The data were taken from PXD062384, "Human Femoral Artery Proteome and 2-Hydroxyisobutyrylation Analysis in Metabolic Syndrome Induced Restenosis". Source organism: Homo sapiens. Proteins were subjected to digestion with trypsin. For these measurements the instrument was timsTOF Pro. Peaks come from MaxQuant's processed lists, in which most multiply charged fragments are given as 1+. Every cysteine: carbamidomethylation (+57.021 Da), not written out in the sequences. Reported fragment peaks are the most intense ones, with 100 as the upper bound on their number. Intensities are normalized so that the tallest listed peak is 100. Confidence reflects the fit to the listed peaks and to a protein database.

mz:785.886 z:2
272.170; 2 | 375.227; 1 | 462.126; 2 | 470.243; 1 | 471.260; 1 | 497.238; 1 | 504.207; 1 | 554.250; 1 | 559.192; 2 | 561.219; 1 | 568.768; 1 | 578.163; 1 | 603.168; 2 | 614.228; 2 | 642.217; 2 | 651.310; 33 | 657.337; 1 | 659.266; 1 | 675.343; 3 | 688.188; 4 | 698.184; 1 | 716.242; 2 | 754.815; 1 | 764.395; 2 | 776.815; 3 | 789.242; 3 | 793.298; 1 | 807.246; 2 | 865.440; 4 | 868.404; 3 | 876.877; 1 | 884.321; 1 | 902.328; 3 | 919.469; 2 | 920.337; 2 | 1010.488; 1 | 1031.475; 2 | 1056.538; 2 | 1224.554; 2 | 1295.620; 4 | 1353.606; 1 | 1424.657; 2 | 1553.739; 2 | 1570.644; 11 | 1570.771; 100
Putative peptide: KEQEHMINWVEK
Confidence: fairly confident
Mods: none
Explained intensity: 53%
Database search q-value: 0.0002
Protein match: ATP synthase peripheral stalk subunit b, mitochondrial (ATP5PB, P24539)
Protein positions: 210-221
Observed mass: 1569.757 Da
Residues whose order the peaks leave open: K1-E4, M6-I7
Fragment annotation: 375.23 (y3+), 497.24 (b4-H2O+), 657.34 (y5-H2O+), 675.34 (y5+), 919.47 (y7+), 1010.49 (b8+), 1056.54 (y8+), 1295.62 (b10+), 1424.66 (b11+), 1570.77 (precursor+)